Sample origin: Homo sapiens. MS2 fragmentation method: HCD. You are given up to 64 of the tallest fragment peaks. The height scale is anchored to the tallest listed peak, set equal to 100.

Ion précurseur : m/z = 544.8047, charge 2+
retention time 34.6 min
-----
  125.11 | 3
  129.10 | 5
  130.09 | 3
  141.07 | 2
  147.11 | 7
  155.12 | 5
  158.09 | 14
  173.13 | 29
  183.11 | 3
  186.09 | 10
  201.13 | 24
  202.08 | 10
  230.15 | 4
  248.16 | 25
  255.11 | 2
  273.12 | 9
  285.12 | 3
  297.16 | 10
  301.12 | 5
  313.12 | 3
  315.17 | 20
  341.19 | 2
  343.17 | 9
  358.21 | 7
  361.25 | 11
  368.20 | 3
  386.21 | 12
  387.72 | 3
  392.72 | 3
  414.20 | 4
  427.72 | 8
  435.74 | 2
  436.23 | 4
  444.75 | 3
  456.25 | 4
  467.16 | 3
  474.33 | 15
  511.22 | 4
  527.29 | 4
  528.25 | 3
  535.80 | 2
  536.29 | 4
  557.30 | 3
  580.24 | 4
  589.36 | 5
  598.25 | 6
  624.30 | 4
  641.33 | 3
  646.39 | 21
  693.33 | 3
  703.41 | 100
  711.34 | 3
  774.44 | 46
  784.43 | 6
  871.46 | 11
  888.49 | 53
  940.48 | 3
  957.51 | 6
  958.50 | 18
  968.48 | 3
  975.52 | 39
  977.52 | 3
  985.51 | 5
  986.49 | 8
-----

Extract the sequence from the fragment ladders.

Precursor m/z 544.8047 at 2+ works out to 1087.595 Da neutral mass.

y series, C-terminal end first, starting from the mass of water plus a proton (19.018):
y1 147.11: +128.09 = K
y2 248.16: +101.05 = T
y3 361.25: +113.09 = L/I
y4 474.33: +113.08 = L/I
y5 589.36: +115.03 = D
y6 646.39: +57.03 = G
y7 703.41: +57.02 = G
y8 774.44: +71.03 = A
y9 888.49: +114.05 = N
y10 975.52: +87.03 = S
Last y ion to MH+: 113.08 = L/I

b series, N-terminal end first, starting from the mass of a proton (1.007):
b2 201.13: +200.12 = a gap that could be L/I + S, or T + V
b3 315.17: +114.04 = N
b4 386.21: +71.04 = A

The spectrum is assigned to LSNAGGDLITK, calculated mass 1087.587 Da. Caveat: nothing in these steps tells L from I.

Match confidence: 99%
Fragment matches: 129.10 y1-H2O; 130.09 y1-NH3; 147.11 y1; 158.09 int(NA-CO); 173.13 a2; 183.11 b2-H2O; 186.09 int(NA); 201.13 b2; 202.08 int(SN); 230.15 y2-H2O; 248.16 y2; 255.11 int(SNA-H2O); 273.12 int(SNA); 297.16 b3-H2O; 301.12 int(AGGD); 315.17 b3; 343.17 int(GGDL); 358.21 a4; 361.25 y3; 368.20 b4-H2O; 386.21 b4; 387.72 y8++; 435.74 y9-H2O++; 436.23 y9-NH3++; 444.75 y9++; 474.33 y4; 535.80 precursor-H2O++; 536.29 precursor-NH3++; 589.36 y5; 598.25 b7-NH3; 646.39 y6; 703.41 y7; 711.34 b8-NH3; 774.44 y8; 871.46 y9-NH3; 888.49 y9; 957.51 y10-H2O; 958.50 y10-NH3; 975.52 y10